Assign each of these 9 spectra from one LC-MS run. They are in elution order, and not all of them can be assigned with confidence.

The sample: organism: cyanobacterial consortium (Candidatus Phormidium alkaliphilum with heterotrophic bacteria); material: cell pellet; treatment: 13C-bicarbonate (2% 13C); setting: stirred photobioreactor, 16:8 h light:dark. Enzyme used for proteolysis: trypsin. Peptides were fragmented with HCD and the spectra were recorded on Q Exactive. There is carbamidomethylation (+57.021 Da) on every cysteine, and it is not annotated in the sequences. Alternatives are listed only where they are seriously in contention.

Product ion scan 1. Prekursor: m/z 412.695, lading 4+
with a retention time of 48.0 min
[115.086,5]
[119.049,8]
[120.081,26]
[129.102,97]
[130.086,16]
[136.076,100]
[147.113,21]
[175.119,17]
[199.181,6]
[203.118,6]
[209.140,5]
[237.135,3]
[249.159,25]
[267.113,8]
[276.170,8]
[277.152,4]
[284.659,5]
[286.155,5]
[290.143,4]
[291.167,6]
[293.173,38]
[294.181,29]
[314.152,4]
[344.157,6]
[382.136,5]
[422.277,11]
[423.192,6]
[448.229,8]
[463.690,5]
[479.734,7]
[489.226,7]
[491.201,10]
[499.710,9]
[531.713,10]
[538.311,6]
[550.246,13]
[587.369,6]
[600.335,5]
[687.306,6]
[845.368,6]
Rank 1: M[+15.9949]FEEKHEDYKFK at M+1
How sure: 0.80
Not ruled out: another sequence or form 0.20
Observed mass: 1646.751 Da (M+1 peak)
Fragment ions: [(120.08, "imm F"), (129.10, "y1-H2O"), (130.09, "y1-NH3"), (136.08, "imm Y"), (147.11, "y1"), (267.11, "a2"), (276.17, "y2-H2O"), (277.15, "y2-NH3"), (284.66, "y4-NH3 2+"), (293.17, "y4 2+"), (294.18, "y2"), (382.14, "int HED"), (422.28, "y3"), (531.71, "b8 2+")]

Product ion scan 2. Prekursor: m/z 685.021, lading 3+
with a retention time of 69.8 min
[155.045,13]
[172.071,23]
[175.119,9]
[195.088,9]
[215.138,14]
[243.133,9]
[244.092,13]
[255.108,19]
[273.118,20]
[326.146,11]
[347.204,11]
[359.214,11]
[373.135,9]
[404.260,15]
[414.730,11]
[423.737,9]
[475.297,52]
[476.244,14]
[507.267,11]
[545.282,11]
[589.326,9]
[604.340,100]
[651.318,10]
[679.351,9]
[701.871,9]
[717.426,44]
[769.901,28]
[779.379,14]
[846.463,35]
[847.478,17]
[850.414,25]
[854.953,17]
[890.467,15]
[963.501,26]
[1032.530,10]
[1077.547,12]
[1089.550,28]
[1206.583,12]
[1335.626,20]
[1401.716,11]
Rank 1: ANTAGVHGAALGGEEIEATRK at M+1
How sure: 0.95
Theoretical neutral mass: 2051.0396 Da
Observed mass: 2052.041 Da (M+1 peak)
Fragment ions: [(195.09, "int HG"), (215.14, "int EI-CO"), (243.13, "int EI"), (244.09, "int GGE"), (359.21, "y6 2+"), (373.14, "int GGEE"), (404.26, "y3"), (414.73, "y7-H2O 2+"), (423.74, "y7 2+"), (475.30, "y4"), (545.28, "y10 2+"), (604.34, "y5"), (651.32, "b7"), (717.43, "y6"), (769.90, "y15 2+"), (779.38, "b9"), (846.46, "y7"), (850.41, "b10"), (963.50, "b11"), (1032.53, "y9"), (1077.55, "b13"), (1089.55, "y10"), (1206.58, "b14"), (1335.63, "b15")]

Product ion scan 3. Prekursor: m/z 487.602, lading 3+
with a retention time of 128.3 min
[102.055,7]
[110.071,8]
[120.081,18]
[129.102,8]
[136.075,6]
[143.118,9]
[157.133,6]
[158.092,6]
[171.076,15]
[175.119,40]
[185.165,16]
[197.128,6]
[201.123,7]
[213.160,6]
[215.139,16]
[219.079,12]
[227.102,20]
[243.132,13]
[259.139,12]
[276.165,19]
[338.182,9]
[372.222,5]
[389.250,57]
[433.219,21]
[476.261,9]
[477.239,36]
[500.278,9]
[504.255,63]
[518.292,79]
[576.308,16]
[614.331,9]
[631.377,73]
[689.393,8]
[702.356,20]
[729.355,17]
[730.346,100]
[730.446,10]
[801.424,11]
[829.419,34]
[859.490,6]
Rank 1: RFEAPEVLELTR at M+1
How sure: 0.99
Theoretical neutral mass: 1458.7831 Da
Observed mass: 1459.784 Da (M+1 peak)
Fragment ions: [(102.06, "imm E"), (120.08, "imm F"), (158.09, "y1-NH3"), (175.12, "y1"), (185.17, "int VL-CO"), (197.13, "int LT-H2O"), (213.16, "int VL"), (215.14, "int LT"), (227.10, "int PE"), (243.13, "int LE"), (259.14, "y2-NH3"), (276.17, "y2"), (372.22, "y3-NH3"), (389.25, "y3"), (433.22, "b3"), (476.26, "a4"), (500.28, "y4-H2O"), (504.26, "b4"), (518.29, "y4"), (631.38, "y5"), (702.36, "a6"), (730.35, "b6"), (730.45, "y6"), (801.42, "a7"), (829.42, "b7"), (859.49, "y7")]

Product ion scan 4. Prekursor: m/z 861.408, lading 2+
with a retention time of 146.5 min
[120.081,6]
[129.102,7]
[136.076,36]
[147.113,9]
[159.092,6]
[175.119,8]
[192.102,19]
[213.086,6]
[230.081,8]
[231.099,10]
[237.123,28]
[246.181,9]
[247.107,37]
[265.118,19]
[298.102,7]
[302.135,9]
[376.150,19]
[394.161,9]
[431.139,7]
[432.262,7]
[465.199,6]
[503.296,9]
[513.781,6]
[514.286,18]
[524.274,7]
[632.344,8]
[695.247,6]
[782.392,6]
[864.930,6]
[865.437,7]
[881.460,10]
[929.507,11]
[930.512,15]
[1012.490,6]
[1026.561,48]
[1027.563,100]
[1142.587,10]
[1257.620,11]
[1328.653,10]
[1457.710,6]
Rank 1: YTEADDPPSIEAWVK at M+1
How sure: 0.99
Theoretical neutral mass: 1719.7992 Da
Observed mass: 1720.801 Da (M+1 peak)
Fragment ions: [(129.10, "y1-H2O"), (136.08, "imm Y"), (147.11, "y1"), (159.09, "imm W"), (213.09, "int DP"), (231.10, "int TE"), (237.12, "a2"), (246.18, "y2"), (247.11, "b2-H2O"), (265.12, "b2"), (302.14, "int TEA"), (376.15, "b3-H2O"), (394.16, "b3"), (431.14, "int EADD"), (432.26, "y3"), (465.20, "b4"), (503.30, "y4"), (513.78, "y9 2+"), (514.29, "y9 2+ M+1"), (524.27, "int PPSIE"), (632.34, "y5"), (695.25, "b6"), (929.51, "y8"), (930.51, "y8 M+1"), (1026.56, "y9"), (1027.56, "y9 M+1")]

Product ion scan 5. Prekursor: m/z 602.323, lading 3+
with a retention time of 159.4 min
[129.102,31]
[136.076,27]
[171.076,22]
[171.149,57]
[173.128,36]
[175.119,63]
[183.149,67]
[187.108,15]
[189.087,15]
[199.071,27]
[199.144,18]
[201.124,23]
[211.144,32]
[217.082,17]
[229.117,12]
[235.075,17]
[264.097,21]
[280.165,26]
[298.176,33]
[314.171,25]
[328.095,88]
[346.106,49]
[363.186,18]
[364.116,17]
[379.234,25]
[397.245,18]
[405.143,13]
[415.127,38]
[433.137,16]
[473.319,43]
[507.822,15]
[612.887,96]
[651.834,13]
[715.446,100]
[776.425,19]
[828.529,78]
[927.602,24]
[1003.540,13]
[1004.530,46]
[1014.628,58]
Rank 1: ESM[+15.9949]SEPLSVIIEAVKR at M+1
How sure: 0.99
Theoretical neutral mass: 1802.9448 Da
Observed mass: 1803.947 Da (M+1 peak)
Fragment ions: [(173.13, "int LS-CO"), (175.12, "y1"), (183.15, "int PL-CO"), (187.11, "int SV"), (189.09, "a2"), (199.07, "b2-H2O"), (201.12, "int LS"), (211.14, "int PL"), (217.08, "b2"), (235.08, "int SM[+15.9949]"), (280.17, "int PLS-H2O"), (298.18, "int PLS"), (314.17, "int IEA"), (346.11, "b3-H2O"), (364.12, "b3"), (397.25, "int PLSV"), (433.14, "b4-H2O"), (473.32, "y4"), (507.82, "y9 2+"), (612.89, "y11 2+"), (715.45, "y6"), (828.53, "y7"), (927.60, "y8"), (1014.63, "y9")]

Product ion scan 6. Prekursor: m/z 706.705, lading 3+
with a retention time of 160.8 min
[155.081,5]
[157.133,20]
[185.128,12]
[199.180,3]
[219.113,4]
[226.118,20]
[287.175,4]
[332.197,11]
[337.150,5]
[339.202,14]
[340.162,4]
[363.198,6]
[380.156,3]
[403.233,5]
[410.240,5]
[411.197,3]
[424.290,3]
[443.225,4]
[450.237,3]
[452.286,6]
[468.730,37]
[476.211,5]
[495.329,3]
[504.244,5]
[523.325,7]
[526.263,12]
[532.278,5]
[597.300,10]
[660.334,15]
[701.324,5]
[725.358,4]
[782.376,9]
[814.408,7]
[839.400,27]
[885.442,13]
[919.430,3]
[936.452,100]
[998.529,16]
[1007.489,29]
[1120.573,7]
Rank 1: unidentified
Observed mass: 2117.093 Da

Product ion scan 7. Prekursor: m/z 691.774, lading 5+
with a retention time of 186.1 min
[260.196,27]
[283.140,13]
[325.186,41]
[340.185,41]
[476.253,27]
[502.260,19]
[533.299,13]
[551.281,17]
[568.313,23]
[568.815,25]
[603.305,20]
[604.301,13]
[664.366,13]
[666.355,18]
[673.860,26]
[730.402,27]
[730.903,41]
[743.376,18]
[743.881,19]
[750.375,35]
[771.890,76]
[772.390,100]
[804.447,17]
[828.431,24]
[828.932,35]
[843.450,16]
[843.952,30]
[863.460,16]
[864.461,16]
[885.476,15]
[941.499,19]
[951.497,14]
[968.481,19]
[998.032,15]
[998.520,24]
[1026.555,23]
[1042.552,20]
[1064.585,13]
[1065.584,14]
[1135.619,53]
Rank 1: unknown
Observed mass: 3453.834 Da

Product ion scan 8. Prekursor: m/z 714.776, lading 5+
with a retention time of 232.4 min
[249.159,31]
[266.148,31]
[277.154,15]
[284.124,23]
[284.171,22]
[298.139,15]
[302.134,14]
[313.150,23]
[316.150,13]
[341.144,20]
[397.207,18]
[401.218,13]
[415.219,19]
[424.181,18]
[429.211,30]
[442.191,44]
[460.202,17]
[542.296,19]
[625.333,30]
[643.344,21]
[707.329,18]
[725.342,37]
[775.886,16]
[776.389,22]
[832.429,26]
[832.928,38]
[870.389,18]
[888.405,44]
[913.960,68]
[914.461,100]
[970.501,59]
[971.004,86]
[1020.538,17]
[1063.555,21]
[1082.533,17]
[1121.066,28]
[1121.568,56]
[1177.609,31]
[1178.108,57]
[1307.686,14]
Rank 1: ETGATPPAYITILDSVIYLEN[+0.9840]PKHYEKQLHK
How sure: 0.50
Not ruled out: ETGATPPAYITILDSVIYLENPKHYEKQ[+0.9840]LHK 0.25; another sequence or form 0.25
Same sequence; the site is what is uncertain.
Observed mass: 3568.844 Da
Fragment ions for the first candidate: [(249.16, "int YI-CO"), (266.15, "int PPA"), (277.15, "int YI"), (284.12, "int DSV-H2O"), (284.17, "y2"), (298.14, "int LDS-H2O"), (302.13, "int DSV"), (316.15, "int LDS"), (341.14, "b4-H2O"), (429.21, "int PPAY"), (442.19, "b5-H2O"), (460.20, "b5"), (707.33, "b8-H2O"), (725.34, "b8"), (776.39, "y12 2+"), (832.93, "y13 2+"), (870.39, "b9-H2O"), (888.41, "b9"), (914.46, "y14 2+"), (971.00, "y15 2+"), (1020.54, "y16 2+"), (1121.57, "y18 2+"), (1178.11, "y19 2+"), (1307.69, "y10")]

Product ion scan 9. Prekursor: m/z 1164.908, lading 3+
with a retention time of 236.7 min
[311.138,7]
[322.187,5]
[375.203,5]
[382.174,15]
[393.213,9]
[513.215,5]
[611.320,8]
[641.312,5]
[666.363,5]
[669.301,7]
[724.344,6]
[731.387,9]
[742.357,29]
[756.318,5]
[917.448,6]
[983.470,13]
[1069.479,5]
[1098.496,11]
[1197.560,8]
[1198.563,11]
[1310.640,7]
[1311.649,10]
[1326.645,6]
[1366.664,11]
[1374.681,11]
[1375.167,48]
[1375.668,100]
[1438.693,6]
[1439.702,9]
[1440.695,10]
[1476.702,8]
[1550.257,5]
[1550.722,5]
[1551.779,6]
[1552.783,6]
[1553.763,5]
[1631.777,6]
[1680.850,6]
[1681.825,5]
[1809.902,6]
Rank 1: TKYFAMPPMTAEEALEQLQ[+0.9840]LVDHDFYVFR at M+2
How sure: 0.45
Not ruled out: TKYFAMPPMTAEEALEQ[+0.9840]LQLVDHDFYVFR at M+2 0.30; TKYFAMPPMTAEEALEQLQLVDHDFYVFR at M+3 0.10
Deamidation and a 13C precursor both add about 1 Da.
Observed mass: 3491.702 Da (M+2 peak)
Fragment ions for the first candidate: [(311.14, "int YF"), (322.19, "y2"), (375.20, "b3-H2O"), (382.17, "int YFA"), (393.21, "b3"), (513.22, "int YFAM"), (611.32, "b5"), (724.34, "b6-H2O"), (731.39, "y5"), (742.36, "b6"), (983.47, "y7"), (1098.50, "y8"), (1197.56, "y9"), (1198.56, "y9 M+1"), (1310.64, "y10"), (1311.65, "y10 M+1"), (1326.65, "y22 2+"), (1366.66, "y23-NH3 2+"), (1375.17, "y23 2+"), (1375.67, "y23 2+ M+1"), (1439.70, "y11"), (1440.70, "y24 2+"), (1550.72, "b14-H2O"), (1552.78, "y12"), (1680.85, "y13"), (1681.83, "b15"), (1809.90, "y14")]